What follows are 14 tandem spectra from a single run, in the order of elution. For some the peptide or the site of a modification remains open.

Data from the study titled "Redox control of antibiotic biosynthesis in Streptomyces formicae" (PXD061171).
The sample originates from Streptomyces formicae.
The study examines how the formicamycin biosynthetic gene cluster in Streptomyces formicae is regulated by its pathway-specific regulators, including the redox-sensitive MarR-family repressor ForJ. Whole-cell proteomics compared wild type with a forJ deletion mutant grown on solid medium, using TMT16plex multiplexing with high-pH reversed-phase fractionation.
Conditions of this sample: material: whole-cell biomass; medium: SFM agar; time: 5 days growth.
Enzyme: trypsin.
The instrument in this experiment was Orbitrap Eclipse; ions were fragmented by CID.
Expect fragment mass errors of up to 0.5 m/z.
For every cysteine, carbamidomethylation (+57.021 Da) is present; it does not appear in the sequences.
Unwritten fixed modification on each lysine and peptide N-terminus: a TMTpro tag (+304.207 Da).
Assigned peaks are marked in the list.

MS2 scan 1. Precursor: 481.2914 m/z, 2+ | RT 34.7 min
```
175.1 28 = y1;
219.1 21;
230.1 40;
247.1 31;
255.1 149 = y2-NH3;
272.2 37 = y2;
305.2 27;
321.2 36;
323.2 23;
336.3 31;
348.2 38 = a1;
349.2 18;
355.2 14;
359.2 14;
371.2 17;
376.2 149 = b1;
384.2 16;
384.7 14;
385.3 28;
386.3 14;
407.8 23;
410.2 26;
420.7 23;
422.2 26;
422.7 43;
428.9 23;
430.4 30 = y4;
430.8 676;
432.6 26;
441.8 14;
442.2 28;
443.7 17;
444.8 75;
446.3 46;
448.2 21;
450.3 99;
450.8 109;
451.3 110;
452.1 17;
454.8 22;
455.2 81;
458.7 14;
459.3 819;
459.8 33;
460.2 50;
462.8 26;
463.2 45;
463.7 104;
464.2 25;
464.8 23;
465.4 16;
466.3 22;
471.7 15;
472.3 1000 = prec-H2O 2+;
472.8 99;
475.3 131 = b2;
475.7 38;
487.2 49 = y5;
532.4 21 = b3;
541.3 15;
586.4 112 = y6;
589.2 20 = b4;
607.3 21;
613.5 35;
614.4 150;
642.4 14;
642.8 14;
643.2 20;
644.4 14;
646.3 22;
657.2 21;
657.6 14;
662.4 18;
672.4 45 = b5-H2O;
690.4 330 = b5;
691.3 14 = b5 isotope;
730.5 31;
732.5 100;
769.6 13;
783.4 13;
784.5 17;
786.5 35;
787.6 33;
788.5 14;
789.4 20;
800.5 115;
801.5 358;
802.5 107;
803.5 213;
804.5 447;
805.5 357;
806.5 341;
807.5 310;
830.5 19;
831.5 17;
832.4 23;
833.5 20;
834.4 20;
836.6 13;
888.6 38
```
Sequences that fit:
- AVGGTPR: likely, 70%

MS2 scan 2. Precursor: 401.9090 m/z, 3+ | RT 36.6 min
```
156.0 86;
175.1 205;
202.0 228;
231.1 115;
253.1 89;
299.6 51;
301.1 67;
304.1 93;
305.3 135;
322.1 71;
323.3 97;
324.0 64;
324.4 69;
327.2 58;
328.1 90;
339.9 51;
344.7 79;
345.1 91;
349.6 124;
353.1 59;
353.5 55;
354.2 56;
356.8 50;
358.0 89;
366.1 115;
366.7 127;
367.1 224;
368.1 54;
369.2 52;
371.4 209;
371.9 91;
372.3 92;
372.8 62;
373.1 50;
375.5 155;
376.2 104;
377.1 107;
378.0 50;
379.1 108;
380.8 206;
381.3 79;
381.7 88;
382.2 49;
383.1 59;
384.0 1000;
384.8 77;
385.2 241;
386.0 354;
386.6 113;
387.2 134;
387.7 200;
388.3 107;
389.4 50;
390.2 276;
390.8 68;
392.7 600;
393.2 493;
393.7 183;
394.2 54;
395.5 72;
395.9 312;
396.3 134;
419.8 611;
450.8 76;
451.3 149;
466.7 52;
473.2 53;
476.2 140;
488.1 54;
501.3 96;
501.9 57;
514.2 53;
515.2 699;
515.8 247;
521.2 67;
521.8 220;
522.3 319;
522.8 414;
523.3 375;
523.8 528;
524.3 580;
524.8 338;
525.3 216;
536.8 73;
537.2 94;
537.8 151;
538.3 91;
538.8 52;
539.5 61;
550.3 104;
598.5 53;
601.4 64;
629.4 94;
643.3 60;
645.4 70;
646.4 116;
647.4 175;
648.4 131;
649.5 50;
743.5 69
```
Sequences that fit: no peptide assigned

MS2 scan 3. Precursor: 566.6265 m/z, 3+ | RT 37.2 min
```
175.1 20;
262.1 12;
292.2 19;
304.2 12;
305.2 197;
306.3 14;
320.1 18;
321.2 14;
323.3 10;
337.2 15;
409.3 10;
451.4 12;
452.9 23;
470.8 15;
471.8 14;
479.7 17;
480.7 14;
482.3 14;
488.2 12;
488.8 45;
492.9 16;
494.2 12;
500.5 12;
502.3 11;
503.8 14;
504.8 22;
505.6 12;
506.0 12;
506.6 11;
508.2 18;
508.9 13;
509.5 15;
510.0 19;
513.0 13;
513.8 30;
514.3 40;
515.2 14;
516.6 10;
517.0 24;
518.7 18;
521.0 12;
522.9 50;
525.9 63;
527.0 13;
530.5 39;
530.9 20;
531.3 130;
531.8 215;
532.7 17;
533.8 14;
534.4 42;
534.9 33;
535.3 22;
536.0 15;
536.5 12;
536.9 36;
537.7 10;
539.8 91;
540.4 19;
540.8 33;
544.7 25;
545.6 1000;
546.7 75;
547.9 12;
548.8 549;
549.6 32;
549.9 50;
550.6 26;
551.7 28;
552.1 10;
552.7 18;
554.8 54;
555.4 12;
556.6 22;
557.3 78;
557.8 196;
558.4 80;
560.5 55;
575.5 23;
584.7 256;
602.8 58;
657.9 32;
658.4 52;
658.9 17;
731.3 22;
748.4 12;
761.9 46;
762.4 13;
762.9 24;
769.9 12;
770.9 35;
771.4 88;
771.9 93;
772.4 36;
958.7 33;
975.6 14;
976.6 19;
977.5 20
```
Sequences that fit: none found

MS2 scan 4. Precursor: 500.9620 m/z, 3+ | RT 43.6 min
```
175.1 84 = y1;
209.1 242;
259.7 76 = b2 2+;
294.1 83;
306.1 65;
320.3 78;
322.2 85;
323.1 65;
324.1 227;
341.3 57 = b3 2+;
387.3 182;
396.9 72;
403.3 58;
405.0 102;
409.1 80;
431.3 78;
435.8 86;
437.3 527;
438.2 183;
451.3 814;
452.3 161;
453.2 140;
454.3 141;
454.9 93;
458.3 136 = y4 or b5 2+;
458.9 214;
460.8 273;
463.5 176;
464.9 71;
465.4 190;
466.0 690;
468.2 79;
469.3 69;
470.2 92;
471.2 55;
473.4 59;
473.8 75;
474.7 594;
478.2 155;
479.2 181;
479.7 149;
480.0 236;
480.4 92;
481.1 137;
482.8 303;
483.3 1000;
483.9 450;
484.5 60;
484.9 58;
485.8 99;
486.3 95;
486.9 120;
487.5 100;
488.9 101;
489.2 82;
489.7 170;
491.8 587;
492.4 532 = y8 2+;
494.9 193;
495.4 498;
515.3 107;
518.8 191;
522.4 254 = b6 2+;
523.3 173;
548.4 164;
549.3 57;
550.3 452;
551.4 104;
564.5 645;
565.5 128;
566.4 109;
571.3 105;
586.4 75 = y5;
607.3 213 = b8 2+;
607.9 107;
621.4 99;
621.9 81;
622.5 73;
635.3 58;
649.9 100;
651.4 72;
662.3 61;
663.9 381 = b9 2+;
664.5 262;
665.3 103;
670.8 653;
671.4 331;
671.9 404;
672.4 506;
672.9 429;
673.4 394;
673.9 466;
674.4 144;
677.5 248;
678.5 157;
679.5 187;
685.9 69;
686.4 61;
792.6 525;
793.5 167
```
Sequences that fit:
- GRYPHQGLLR: unlikely, 35%

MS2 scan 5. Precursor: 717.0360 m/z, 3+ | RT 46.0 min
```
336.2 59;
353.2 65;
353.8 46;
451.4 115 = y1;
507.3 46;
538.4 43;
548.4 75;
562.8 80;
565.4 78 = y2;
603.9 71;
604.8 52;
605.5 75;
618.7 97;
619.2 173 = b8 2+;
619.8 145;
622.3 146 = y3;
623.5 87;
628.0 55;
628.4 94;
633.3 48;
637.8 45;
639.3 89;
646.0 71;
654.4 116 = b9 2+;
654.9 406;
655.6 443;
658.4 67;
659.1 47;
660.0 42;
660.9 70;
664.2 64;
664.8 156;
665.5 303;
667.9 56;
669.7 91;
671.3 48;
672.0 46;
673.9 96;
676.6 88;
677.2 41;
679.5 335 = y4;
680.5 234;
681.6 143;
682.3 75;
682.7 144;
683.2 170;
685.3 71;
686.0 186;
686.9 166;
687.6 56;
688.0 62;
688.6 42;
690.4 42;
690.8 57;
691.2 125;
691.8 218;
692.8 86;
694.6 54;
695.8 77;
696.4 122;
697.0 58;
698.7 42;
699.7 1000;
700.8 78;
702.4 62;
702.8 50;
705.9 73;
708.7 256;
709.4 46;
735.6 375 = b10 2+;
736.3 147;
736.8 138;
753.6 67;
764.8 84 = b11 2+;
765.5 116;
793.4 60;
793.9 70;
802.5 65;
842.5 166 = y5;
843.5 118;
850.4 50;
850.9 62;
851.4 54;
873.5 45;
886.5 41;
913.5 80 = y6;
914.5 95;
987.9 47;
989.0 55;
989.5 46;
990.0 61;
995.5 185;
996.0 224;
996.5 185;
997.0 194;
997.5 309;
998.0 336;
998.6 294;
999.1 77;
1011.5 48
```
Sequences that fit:
- REDCNSGIAYGGNK: likely, 70%

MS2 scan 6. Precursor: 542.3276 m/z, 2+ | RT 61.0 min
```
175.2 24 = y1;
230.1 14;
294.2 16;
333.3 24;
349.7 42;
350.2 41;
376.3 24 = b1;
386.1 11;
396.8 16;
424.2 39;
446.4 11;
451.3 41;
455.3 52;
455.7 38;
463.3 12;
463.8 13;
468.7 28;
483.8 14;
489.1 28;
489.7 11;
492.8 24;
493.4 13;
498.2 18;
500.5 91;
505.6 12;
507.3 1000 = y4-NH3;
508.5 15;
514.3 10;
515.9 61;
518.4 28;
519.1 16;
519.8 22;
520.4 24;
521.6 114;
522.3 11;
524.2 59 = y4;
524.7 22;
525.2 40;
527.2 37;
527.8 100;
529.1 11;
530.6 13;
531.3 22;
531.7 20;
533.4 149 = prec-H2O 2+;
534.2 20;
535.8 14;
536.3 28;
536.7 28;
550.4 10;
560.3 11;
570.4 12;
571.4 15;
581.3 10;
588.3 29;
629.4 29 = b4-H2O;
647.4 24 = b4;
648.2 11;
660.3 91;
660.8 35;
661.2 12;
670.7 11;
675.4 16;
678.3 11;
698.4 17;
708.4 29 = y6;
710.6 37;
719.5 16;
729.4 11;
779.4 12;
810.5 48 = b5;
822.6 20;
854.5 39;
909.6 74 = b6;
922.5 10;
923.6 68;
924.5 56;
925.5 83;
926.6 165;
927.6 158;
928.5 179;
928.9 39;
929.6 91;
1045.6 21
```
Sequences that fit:
- ALASYVR: possible, 50%

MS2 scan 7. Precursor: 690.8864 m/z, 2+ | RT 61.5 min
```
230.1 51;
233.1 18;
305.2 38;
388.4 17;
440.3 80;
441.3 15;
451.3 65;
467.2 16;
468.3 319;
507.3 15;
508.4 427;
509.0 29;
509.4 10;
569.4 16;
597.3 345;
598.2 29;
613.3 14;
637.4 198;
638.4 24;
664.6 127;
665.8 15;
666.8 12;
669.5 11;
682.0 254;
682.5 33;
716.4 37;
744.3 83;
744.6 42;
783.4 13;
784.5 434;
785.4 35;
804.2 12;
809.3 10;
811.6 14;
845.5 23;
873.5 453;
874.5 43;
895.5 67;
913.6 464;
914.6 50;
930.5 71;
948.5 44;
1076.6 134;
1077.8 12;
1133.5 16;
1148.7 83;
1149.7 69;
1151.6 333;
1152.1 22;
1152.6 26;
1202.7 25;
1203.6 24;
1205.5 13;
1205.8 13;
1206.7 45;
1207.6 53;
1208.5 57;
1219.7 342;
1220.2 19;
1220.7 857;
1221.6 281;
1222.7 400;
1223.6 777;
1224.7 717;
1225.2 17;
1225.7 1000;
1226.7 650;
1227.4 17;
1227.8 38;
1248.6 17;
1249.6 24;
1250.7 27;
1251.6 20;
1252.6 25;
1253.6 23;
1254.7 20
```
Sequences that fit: unidentified

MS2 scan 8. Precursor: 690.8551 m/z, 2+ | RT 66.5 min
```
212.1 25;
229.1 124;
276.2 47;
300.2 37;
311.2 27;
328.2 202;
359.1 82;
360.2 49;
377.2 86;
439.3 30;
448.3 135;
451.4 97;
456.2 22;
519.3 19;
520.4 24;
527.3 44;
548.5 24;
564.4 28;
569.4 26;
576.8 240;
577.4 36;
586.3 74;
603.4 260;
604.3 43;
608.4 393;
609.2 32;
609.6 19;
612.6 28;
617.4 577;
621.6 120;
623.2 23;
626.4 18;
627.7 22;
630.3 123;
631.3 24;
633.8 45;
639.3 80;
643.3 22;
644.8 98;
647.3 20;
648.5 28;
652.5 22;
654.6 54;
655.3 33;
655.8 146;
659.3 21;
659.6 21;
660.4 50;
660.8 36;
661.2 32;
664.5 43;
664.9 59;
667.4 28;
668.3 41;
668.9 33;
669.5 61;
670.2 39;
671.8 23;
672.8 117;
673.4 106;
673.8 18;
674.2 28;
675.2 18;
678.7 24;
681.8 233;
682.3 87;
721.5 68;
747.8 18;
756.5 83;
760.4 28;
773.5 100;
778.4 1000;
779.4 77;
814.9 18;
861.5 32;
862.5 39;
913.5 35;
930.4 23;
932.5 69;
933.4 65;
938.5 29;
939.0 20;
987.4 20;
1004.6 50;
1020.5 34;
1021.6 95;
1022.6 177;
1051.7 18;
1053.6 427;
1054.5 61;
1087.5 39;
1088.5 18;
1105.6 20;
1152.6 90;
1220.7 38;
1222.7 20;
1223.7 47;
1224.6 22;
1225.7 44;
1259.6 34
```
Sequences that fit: none found

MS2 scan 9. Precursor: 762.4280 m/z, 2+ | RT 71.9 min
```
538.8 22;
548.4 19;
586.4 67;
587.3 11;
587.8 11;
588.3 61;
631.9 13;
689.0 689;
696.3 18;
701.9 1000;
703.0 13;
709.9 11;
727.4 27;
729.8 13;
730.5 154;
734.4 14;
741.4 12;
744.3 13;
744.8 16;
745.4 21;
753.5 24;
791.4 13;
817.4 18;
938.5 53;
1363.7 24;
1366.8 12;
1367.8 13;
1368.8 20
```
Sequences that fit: unidentified

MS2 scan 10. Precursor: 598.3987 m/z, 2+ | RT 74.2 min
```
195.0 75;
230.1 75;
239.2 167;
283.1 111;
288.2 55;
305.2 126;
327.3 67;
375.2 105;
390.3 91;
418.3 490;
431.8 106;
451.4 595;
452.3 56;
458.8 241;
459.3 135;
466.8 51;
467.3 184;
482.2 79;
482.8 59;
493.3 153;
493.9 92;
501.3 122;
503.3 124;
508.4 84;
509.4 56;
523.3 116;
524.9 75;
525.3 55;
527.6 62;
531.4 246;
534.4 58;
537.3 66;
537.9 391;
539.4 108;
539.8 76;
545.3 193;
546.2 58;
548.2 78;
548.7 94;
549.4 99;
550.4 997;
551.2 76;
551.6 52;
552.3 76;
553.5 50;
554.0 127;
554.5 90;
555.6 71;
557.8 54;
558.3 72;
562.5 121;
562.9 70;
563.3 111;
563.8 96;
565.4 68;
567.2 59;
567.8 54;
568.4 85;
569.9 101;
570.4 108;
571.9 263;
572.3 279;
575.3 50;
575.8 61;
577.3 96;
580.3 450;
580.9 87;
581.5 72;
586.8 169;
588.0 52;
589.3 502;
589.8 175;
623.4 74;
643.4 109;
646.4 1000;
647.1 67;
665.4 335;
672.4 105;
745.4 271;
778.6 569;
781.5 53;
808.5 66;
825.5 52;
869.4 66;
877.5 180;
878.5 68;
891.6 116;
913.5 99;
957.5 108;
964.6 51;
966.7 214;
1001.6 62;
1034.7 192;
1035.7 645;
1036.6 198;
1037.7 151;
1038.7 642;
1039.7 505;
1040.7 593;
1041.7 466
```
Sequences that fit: no reliable match

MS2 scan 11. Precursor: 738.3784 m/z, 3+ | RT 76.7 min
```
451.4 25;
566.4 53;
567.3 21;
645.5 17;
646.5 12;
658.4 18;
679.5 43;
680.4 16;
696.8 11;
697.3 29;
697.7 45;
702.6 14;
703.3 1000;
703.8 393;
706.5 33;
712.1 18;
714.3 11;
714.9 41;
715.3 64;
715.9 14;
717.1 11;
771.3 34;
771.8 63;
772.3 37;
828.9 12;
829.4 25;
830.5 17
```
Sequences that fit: unassigned

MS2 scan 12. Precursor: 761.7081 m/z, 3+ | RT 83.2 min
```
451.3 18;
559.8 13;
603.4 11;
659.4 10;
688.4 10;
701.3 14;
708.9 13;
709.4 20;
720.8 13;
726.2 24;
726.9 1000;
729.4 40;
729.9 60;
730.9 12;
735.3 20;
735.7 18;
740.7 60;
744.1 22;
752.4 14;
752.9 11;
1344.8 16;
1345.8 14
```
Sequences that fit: not identified

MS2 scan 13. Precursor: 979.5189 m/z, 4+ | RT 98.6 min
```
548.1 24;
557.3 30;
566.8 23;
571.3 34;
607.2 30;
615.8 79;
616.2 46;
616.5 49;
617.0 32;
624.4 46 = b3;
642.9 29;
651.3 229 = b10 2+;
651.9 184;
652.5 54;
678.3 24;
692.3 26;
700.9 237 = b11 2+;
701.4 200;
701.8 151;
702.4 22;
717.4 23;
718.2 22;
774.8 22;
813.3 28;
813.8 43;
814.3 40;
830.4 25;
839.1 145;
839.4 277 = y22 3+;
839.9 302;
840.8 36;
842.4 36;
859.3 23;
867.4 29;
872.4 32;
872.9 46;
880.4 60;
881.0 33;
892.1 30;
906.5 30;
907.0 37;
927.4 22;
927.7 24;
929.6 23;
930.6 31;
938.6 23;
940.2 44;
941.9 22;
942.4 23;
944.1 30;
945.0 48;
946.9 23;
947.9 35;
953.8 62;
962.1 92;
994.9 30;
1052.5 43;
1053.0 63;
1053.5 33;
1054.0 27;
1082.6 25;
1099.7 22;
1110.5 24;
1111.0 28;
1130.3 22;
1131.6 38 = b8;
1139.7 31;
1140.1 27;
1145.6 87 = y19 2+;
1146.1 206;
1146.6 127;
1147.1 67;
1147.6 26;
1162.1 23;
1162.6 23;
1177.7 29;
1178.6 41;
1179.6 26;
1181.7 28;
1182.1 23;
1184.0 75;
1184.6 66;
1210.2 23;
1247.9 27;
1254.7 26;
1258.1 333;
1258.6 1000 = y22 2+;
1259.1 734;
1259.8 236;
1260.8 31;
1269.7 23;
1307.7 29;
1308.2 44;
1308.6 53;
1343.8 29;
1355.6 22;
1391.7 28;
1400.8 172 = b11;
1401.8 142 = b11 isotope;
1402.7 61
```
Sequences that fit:
- FTASFGTDVAVPGAWDPSAADVIVVPGGGFRDK: probable, 90%

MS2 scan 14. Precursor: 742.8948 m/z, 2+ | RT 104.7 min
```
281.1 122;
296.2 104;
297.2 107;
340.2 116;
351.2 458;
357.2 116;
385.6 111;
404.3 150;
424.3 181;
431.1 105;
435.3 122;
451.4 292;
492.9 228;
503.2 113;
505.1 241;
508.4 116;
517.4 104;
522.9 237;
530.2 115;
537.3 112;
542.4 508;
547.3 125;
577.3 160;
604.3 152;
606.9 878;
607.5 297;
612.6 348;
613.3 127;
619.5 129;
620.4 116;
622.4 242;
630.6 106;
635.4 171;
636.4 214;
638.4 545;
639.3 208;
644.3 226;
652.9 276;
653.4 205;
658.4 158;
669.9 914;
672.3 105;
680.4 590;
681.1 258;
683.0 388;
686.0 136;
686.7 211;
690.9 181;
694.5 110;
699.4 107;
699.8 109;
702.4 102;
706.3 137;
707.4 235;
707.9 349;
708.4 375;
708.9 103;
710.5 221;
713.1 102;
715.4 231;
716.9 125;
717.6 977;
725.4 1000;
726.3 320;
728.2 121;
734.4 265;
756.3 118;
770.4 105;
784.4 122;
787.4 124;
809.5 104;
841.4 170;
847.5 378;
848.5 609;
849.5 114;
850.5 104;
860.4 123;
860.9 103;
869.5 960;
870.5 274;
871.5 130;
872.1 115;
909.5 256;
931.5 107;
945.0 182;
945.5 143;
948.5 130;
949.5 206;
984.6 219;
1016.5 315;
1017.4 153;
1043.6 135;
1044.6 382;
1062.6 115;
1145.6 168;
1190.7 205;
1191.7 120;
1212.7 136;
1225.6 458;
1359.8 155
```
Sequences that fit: no peptide assigned